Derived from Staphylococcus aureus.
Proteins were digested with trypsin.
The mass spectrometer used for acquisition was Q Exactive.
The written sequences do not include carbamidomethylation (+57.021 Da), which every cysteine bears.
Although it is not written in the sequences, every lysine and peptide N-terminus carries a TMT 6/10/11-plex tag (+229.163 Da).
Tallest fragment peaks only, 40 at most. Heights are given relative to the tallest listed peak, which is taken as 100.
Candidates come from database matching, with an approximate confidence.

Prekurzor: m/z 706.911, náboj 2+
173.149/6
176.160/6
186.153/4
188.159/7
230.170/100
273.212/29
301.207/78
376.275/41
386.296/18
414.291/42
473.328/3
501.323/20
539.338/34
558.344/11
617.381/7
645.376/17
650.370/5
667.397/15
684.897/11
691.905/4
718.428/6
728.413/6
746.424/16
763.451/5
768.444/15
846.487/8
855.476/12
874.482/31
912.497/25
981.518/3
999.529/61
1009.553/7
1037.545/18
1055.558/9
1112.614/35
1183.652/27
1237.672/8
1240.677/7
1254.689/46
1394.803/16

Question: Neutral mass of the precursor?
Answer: In daltons, 1411.807, from (m/z − 1.00728) × 2.

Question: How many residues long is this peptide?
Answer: Residue count: 9.

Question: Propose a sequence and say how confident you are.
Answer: AISGSTQYK (0.99)

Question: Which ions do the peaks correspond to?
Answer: 230.170 (intact tag), 273.212 (a1), 301.207 (b1), 376.275 (y1), 386.296 (a2), 414.291 (b2), 473.328 (a3), 501.323 (b3), 539.338 (y2), 558.344 (b4), 617.381 (a5), 645.376 (b5), 650.370 (y3-NH3), 667.397 (y3), 718.428 (a6), 728.413 (b6-H2O), 746.424 (b6), 768.444 (y4), 846.487 (a7), 855.476 (y5), 874.482 (b7), 912.497 (y6), 981.518 (y7-H2O), 999.529 (y7), 1009.553 (a8), 1037.545 (b8), 1112.614 (y8)

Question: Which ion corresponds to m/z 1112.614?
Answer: At m/z 1112.614: y8, corresponding to the last 8 residues (ISGSTQYK), charge 1+.

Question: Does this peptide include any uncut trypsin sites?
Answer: Zero missed sites.

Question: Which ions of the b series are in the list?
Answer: b1, b2, b3, b4, b5, b6, b7 and b8.

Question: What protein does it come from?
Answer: Replication-associated recombination protein A (rarA, A0A8G2HZU9), residues 59 to 67; it is shared, with other genes numbering 10.